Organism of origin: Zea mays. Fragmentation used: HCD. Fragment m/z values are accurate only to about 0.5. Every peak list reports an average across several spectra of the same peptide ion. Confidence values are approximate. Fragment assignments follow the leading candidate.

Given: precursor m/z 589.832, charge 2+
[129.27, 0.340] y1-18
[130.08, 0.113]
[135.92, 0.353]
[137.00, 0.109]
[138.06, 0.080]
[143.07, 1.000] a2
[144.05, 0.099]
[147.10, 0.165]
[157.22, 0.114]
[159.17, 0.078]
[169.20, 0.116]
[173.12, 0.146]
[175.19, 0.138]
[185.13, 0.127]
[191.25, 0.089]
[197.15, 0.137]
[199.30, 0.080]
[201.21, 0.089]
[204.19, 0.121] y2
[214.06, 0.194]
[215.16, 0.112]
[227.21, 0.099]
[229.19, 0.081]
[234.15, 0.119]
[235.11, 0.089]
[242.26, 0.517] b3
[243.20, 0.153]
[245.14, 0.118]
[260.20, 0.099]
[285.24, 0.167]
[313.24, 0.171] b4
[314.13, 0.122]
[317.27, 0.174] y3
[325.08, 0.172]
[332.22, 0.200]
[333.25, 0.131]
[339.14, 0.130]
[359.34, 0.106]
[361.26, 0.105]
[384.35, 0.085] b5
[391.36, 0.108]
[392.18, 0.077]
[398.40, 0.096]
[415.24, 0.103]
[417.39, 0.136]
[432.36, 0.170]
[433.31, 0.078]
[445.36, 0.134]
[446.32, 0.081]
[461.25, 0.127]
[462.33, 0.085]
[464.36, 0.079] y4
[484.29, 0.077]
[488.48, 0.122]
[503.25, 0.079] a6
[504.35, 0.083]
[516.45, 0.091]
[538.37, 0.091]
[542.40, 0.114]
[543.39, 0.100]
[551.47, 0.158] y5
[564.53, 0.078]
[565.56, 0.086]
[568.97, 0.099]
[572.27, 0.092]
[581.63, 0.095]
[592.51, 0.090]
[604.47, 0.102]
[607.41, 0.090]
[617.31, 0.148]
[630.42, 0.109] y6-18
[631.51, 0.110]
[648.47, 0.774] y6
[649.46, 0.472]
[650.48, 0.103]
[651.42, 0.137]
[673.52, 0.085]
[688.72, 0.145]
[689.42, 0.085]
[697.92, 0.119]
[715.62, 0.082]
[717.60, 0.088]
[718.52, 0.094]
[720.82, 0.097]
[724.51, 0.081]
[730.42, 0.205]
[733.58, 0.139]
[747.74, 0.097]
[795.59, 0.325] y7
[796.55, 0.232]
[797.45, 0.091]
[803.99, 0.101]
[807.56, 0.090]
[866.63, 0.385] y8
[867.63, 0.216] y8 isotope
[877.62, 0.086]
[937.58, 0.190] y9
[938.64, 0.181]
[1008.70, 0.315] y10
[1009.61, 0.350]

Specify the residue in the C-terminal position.
Residue: lysine (K).

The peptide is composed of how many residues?
A total of 12 residues.

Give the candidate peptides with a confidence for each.
AVAAAFPSFLGK
Confidence: 99%

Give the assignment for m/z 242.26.
Ion: b3. m/z: 242.26. Corresponds to the first 3 residues (AVA), charge 1+.